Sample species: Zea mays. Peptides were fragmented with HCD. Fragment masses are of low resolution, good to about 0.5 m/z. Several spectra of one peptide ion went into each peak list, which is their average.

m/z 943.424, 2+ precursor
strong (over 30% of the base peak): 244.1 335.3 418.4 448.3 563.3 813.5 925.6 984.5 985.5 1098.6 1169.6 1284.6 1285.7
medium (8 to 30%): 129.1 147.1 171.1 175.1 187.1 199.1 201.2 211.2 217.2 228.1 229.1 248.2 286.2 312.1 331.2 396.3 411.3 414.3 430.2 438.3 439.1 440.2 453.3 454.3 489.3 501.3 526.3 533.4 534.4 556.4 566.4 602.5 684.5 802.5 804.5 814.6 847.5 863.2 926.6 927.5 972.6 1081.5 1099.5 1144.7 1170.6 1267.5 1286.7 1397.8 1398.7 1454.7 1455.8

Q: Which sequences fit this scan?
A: GGESTGIDANGNSYDLSTK 0.99

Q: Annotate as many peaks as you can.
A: {"y1-H2O": 129.1, "y1": 147.1, "b3": 244.1, "y2": 248.2, "b4": 331.2, "y3": 335.3, "b5-H2O": 414.3, "y4-H2O": 430.2, "y4": 448.3, "b6": 489.3, "y5": 563.3, "b7": 602.5, "y7": 813.5, "y7 M+1": 814.6, "y8": 927.5, "y9": 984.5, "y9 M+1": 985.5, "y10-NH3": 1081.5, "y10": 1098.6, "y10 M+1": 1099.5, "y11": 1169.6, "y11 M+1": 1170.6, "y12": 1284.6, "y12 M+1": 1285.7, "y13": 1397.8, "y13 M+1": 1398.7, "y14": 1454.7, "y14 M+1": 1455.8}

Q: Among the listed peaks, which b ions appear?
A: b3, b4, b6 and b7.

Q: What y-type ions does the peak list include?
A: y1, y2, y3, y4, y5, y7, y8, y9, y10, y11, y12, y13 and y14.

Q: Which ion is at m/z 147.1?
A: m/z 147.1 corresponds to y1, i.e. the last residue (K), charge 1+.